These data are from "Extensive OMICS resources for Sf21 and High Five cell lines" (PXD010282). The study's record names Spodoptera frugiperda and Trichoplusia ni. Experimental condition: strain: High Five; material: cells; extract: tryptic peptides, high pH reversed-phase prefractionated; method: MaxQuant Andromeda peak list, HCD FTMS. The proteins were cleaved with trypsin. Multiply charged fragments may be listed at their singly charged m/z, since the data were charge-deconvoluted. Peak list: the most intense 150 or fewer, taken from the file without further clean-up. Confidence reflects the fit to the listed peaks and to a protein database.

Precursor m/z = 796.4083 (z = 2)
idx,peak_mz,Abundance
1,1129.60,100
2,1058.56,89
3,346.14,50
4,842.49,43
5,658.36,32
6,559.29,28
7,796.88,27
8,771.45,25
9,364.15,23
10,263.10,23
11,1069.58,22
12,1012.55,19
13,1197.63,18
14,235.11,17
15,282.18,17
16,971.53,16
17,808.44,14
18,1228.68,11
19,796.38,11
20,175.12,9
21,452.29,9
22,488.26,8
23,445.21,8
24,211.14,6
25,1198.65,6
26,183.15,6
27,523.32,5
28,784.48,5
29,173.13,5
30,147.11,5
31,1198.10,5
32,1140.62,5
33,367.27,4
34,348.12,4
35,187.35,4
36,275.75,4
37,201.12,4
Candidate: DFTVASEALVANAQR, 99%
Modifications: none; Elemental formula: C68H110N20O24; Precursor mass error: +1.2 ppm; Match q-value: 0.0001; From protein: Protein bric-a-brac 1-like (LOC113507455, A0A7E5X095); Taxon: Trichoplusia ni
Fragment assignments: internal TV-CO (173.13) | y(1) (175.12) | internal TV (201.12) | a(2) (235.11) | b(2) (263.10) | b(3)-H2O (346.14) | b(3) (364.15) | b(4)-H2O (445.21) | y(4) (488.26) | y(5) (559.29) | y(6) (658.36) | y(7) (771.45) | y(8) (842.49) | y(9) (971.53) | y(10) (1058.56) | y(11) (1129.60) | y(12) (1228.68)